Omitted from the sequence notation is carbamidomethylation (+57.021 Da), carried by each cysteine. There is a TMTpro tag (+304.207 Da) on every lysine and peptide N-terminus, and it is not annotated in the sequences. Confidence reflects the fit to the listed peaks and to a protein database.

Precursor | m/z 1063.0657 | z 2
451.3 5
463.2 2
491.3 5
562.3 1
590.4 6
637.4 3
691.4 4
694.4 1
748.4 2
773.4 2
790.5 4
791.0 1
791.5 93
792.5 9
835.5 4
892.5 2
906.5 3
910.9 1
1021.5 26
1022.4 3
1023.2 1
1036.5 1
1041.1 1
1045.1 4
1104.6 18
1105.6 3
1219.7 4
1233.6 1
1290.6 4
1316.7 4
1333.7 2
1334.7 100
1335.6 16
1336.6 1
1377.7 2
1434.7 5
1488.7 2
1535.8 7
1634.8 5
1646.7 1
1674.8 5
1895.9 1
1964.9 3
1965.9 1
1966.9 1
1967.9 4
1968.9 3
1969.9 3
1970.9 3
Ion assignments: y1 = 451.3; y2 = 637.4; y3 = 694.4; y4 = 791.5; y5 = 906.5; y7 = 1104.6; y8 = 1233.6; y9 = 1290.6; y10 = 1377.7; y11 = 1434.7; y12 = 1535.8; y13 = 1634.8; b1 = 491.3; b2 = 590.4; b3 = 691.4; b4 = 748.4; b5 = 835.5; b6 = 892.5; b7 = 1021.5; b9 = 1219.7; b10 = 1334.7; b12 = 1488.7; b13 = 1674.8; y4-H2O = 773.4; b10-H2O = 1316.7; a1 = 463.2; a2 = 562.3; y4 iso1 = 792.5; b7 iso1 = 1022.4; y7 iso1 = 1105.6; b10 iso1 = 1335.6
Peptide matches:
1. WVTGSGEPTDPGWK, probability 0.99
Monoisotopic mass: 2124.1137 Da
Error: +1.5 ppm
Intensity explained: 90%
Bond coverage: 12 of 13
Protein: non-specific serine/threonine protein kinase (KY5_1593, A0A291Q4G6)
Measured neutral mass: 2124.117 Da
Order not shown by the fragments: P8-T9

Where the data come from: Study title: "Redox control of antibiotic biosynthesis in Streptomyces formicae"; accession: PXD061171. The sample was prepared from Streptomyces formicae. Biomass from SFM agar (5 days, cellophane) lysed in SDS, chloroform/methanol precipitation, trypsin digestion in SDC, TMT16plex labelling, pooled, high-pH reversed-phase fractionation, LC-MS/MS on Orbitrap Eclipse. The sample: material: whole-cell biomass; medium: SFM agar; time: 5 days growth. Digestion of the proteins employed trypsin. Acquired on Orbitrap Eclipse with CID. Fragment masses are of low resolution, good to about 0.5 m/z.